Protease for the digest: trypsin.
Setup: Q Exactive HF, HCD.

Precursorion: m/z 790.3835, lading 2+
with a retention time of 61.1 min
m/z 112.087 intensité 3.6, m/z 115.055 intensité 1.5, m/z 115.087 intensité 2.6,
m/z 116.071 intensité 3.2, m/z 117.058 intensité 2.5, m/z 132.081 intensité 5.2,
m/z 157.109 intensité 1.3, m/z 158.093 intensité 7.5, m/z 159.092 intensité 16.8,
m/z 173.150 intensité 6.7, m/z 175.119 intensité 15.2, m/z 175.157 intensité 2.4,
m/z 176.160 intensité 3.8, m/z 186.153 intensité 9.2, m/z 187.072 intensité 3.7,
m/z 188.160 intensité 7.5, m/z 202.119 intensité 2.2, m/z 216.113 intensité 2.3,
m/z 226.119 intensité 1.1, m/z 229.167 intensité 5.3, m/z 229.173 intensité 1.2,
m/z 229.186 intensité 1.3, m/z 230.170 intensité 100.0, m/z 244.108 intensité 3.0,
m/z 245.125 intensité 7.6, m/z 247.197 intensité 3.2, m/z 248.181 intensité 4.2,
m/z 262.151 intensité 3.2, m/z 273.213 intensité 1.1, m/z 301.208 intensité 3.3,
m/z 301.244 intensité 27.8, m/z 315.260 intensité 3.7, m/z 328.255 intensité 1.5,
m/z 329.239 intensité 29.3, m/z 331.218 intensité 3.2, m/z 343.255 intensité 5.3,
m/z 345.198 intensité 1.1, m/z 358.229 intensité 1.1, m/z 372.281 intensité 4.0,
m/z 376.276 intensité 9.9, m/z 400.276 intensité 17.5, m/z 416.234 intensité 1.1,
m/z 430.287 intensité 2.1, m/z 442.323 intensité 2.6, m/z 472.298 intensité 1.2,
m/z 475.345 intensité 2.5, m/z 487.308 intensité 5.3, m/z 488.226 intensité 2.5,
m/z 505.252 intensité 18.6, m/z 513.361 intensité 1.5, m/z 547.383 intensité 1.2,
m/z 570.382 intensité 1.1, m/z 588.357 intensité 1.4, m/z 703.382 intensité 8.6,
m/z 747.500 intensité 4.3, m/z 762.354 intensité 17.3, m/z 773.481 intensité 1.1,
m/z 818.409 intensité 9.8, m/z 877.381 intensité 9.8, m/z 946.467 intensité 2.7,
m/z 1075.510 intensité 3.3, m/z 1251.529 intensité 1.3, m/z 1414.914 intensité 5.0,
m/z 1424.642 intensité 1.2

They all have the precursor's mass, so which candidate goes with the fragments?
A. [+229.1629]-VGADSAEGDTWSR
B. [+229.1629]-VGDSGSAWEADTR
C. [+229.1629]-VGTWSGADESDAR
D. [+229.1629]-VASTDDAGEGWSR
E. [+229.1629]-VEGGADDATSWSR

[+229.1629]-VASTDDAGEGWSR, choice D. The b and y ions that match come to 4 for A, 3 for B, 4 for C, 14 for D and 4 for E.

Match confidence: secure
Ions assigned: imm R-NH3 112.09, y1-H2O 157.11, y1-NH3 158.09, imm W 159.09, y1 175.12, int(DA) 187.07, int(GW-CO) 216.11, intact tag 230.17, int(GW) 244.11, y2-NH3 245.13, y2 262.15, a1 301.24, b1 329.24, a2 372.28, b2 400.28, b3 487.31, y4-NH3 488.23, y4 505.25, b4 588.36, b5 703.38, y7 762.35, b6 818.41, y8 877.38, b8 946.47, b9 1075.51, y12 1251.53